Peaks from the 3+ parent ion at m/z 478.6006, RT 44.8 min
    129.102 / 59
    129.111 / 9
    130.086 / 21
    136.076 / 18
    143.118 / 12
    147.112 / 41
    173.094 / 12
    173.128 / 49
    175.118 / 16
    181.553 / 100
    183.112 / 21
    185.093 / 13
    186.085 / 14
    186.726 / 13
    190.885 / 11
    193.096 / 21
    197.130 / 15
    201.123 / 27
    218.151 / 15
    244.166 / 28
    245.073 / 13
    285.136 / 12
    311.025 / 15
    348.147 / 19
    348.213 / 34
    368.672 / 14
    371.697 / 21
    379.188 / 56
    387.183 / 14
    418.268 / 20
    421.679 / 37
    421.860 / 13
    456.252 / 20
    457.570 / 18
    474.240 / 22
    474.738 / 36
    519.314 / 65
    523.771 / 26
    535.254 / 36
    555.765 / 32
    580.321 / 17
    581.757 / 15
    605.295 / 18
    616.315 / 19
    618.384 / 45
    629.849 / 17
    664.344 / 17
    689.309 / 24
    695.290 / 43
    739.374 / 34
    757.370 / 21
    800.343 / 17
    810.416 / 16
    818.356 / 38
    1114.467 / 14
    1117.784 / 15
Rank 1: (cam)-RIEPADAHVLQK
Conf.: 0.40
Other contenders: RIE(cam)PADAHVLQK 0.25
Localization is not certain.
Ions assigned (first sequence):
m/z 147.112: y1 +K
m/z 244.166: y4++ +VLQ
m/z 348.213: y6++ +AH
m/z 456.252: b3 +(cam)-RIE
m/z 739.374: b6 +PAD
m/z 810.416: b7 +A
m/z 474.240: b8++ +H
m/z 523.771: b9++ +V
m/z 580.321: b10++ +L
m/z 129.102: y1-H2O
m/z 130.086: y1-NH3

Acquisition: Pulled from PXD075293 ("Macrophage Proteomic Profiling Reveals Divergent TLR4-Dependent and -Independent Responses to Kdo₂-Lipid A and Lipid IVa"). The sample is from Mus musculus. Recorded for this sample: strain: immortalized bone-marrow-derived macrophages (iBMDM); material: cells; genotype: wild type; treatment: Pam3CSK4 priming then transfected Kdo2-lipid A (double stimulation); time: 6 h priming then 24 h transfection. The peptides result from digestion with trypsin. Fragment spectra were generated by HCD and measured on LTQ Orbitrap Elite.